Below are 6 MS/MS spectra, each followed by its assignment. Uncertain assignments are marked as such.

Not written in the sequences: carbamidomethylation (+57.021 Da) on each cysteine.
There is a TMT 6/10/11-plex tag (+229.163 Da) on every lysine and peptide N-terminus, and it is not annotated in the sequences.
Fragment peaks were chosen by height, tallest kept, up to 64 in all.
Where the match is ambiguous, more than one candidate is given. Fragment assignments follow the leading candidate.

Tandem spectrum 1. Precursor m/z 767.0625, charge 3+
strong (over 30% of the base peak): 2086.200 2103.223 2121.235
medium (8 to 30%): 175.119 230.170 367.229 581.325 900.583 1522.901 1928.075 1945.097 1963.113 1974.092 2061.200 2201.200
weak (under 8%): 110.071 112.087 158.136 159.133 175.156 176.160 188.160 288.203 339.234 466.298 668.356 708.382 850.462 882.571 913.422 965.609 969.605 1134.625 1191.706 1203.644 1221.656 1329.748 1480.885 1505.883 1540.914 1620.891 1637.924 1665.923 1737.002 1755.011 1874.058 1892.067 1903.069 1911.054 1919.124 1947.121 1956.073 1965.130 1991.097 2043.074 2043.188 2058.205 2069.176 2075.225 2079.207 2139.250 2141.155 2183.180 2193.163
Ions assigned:
m/z 175.119: y1 +R
m/z 288.203: y2 +L
m/z 900.583: y6
m/z 367.229: b1 +H
m/z 466.298: b2 +V
m/z 581.325: b3 +D
m/z 668.356: b4 +S
m/z 882.571: y6-H2O
m/z 969.605: y7-H3PO4
m/z 1620.891: y12-H3PO4
m/z 850.462: b6-H3PO4
m/z 1134.625: b8-H3PO4
m/z 339.234: a1
m/z 110.071: immonium H
m/z 112.087: immonium R-NH3
m/z 230.170: whole tag
Plausible peptides:
#1 HVDSLS(+79.97)QRS(+79.97)PKASLR (0.75)
#2 HVDSLS(+79.97)QRSPKAS(+79.97)LR (0.05)
#3 HVDS(+79.97)LSQRS(+79.97)PKASLR (0.05)
Positional isomers that this scan does not fully resolve.
Precursor neutral mass: 2298.166 Da

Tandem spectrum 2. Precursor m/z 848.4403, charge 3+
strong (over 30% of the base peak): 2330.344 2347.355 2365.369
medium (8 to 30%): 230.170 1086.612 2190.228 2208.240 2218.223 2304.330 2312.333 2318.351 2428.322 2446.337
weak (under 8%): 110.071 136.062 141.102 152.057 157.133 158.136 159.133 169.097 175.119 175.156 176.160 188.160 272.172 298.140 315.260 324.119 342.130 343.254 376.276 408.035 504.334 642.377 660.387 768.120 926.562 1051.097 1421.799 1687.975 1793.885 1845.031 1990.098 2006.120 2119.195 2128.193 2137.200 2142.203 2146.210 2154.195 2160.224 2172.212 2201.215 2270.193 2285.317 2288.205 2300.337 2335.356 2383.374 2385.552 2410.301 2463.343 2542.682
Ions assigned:
m/z 376.276: y1 +K
m/z 504.334: y2 +Q
m/z 343.254: b1 +L
m/z 660.387: y4-H3PO4
m/z 1421.799: y9-H3PO4
m/z 926.562: b7-H3PO4
m/z 1687.975: b12-H3PO4
m/z 315.260: a1
m/z 230.170: whole tag
Plausible peptides:
#1 LS(+79.97)SLRASTSKSESS(+79.97)QK (0.15)
#2 LS(+79.97)SLRASTSKSES(+79.97)SQK (0.15)
#3 LSS(+79.97)LRASTSKSESS(+79.97)QK (0.15)
#4 LSS(+79.97)LRASTSKSES(+79.97)SQK (0.10)
Positional isomers that this scan does not fully resolve.
Precursor neutral mass: 2542.299 Da

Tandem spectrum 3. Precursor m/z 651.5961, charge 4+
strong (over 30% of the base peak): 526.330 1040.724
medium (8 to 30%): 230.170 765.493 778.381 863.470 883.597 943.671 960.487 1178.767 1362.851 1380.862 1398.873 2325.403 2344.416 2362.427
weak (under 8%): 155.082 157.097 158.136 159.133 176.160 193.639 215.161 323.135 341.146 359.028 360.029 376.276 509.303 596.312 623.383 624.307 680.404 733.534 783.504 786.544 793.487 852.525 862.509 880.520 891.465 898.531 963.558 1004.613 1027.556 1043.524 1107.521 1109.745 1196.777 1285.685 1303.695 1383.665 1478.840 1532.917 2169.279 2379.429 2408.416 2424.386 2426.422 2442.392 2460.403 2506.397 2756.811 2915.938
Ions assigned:
m/z 376.276: y1 +K
m/z 733.534: y2 +K
m/z 943.671: y4 +PI
m/z 1040.724: y5 +P
m/z 1478.840: y9
m/z 193.639: b1++ +R
m/z 624.307: b3 +AS(+79.97)
m/z 778.381: b5 +PG
m/z 891.465: b6 +L
m/z 1109.745: y6-H3PO4
m/z 1196.777: y7-H3PO4
m/z 1380.862: y9-H3PO4
m/z 526.330: b3-H3PO4
m/z 623.383: b4-H3PO4
m/z 680.404: b5-H3PO4
m/z 793.487: b6-H3PO4
m/z 880.520: b7-H3PO4
m/z 960.487: b7-H2O
m/z 1027.556: b8-H3PO4
m/z 1107.521: b8-H2O
m/z 596.312: a3
m/z 863.470: a6
m/z 155.082: int PG
m/z 230.170: whole tag
Plausible peptides:
#1 RAS(+79.97)PGLSM(+15.99)PSSS(+79.97)PPIKK (0.90)
Precursor neutral mass: 2602.355 Da

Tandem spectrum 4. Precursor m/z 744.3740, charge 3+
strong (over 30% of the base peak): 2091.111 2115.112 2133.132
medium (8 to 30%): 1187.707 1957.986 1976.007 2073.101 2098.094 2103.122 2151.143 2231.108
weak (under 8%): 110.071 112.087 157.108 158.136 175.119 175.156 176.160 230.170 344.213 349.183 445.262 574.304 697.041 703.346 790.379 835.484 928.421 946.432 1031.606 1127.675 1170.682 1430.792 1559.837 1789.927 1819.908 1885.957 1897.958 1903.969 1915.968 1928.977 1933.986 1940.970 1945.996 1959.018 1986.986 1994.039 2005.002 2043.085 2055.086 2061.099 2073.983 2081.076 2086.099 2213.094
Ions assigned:
m/z 175.119: y1 +R
m/z 349.183: y3 +SS
m/z 835.484: y5 +KE
m/z 1187.707: y8 +PVR
m/z 344.213: b1 +N
m/z 445.262: b2 +T
m/z 574.304: b3 +E
m/z 703.346: b4 +E
m/z 790.379: b5 +S
m/z 157.108: y1-H2O
m/z 1170.682: y8-NH3
m/z 1430.792: y11-H3PO4
m/z 1559.837: y12-H3PO4
m/z 1789.927: y14-H3PO4
m/z 946.432: b7-H3PO4
m/z 1959.018: b14-H3PO4
m/z 2231.108: p
m/z 112.087: immonium R-NH3
m/z 230.170: whole tag
Plausible peptides:
#1 NTEESSS(+79.97)PVRKESSR (0.70)
#2 NTEESS(+79.97)SPVRKESSR (0.20)
Positional isomers that this scan does not fully resolve.
Precursor neutral mass: 2230.100 Da

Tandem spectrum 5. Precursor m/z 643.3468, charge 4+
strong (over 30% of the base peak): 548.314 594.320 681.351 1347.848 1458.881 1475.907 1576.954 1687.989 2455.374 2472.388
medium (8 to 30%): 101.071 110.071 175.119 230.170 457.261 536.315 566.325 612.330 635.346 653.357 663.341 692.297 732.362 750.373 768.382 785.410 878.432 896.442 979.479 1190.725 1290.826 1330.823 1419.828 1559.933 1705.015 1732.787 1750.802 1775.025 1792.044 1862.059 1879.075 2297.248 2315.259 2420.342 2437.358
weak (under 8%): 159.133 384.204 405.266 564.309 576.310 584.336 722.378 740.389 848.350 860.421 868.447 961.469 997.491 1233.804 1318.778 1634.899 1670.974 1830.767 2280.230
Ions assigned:
m/z 175.119: y1 +R
m/z 1233.804: y7
m/z 1290.826: y8 +G
m/z 1347.848: y9 +G
m/z 1475.907: y10 +Q
m/z 1576.954: y11 +T
m/z 1705.015: y12 +Q
m/z 1792.044: y13 +S
m/z 1879.075: y14 +S
m/z 692.297: b4
m/z 1330.823: y9-NH3
m/z 1458.881: y10-NH3
m/z 1559.933: y11-NH3
m/z 1687.989: y12-NH3
m/z 1775.025: y13-NH3
m/z 1862.059: y14-NH3
m/z 457.261: b3-H3PO4
m/z 594.320: b4-H3PO4
m/z 681.351: b5-H3PO4
m/z 768.382: b6-H3PO4
m/z 848.350: b6-H2O
m/z 896.442: b7-H3PO4
m/z 997.491: b8-H3PO4
m/z 101.071: immonium Q
m/z 110.071: immonium H
m/z 230.170: whole tag
Plausible peptides:
#1 AS(+79.97)SHSSQTQGGGSVTKKR (0.55)
#2 ASS(+79.97)HSSQTQGGGSVTKKR (0.40)
Positional isomers that this scan does not fully resolve.
Precursor neutral mass: 2569.358 Da

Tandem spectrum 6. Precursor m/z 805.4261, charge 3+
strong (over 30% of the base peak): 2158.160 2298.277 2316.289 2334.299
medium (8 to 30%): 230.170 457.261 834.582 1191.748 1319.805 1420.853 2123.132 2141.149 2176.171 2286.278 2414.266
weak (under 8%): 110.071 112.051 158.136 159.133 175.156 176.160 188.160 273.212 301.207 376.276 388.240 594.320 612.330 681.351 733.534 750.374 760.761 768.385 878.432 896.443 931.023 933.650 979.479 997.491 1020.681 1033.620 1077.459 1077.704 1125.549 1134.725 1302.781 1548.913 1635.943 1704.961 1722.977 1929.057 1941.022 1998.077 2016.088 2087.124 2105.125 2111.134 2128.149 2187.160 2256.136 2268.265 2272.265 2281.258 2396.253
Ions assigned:
m/z 376.276: y1 +K
m/z 733.534: y2 +K
m/z 834.582: y3 +T
m/z 933.650: y4 +V
m/z 1020.681: y5 +S
m/z 1077.704: y6 +G
m/z 1134.725: y7 +G
m/z 1191.748: y8 +G
m/z 1319.805: y9 +Q
m/z 1420.853: y10 +T
m/z 1548.913: y11 +Q
m/z 1635.943: y12 +S
m/z 301.207: b1 +A
m/z 388.240: b2 +S
m/z 612.330: b4 +SH
m/z 1302.781: y9-NH3
m/z 1704.961: y13-H3PO4
m/z 1929.057: y15-H3PO4
m/z 2016.088: y16-H3PO4
m/z 457.261: b3-H2O
m/z 594.320: b4-H2O
m/z 681.351: b5-H3PO4
m/z 768.385: b6-H3PO4
m/z 896.443: b7-H3PO4
m/z 997.491: b8-H3PO4
m/z 1077.459: b8-H2O
m/z 1125.549: b9-H3PO4
m/z 1941.022: b16-H3PO4
m/z 273.212: a1
m/z 2414.266: p
m/z 110.071: immonium H
m/z 230.170: whole tag
Plausible peptides:
#1 ASSHS(+79.97)SQTQGGGSVTKK (0.75)
#2 ASS(+79.97)HSSQTQGGGSVTKK (0.20)
Positional isomers that this scan does not fully resolve.
Precursor neutral mass: 2413.256 Da

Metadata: This sample is of Homo sapiens origin. Proteins were proteolysed with trypsin. The peptides were measured on Q Exactive HF-X. These are deconvoluted peaks, so an ion of higher charge, the precursor included, can appear at its 1+ m/z.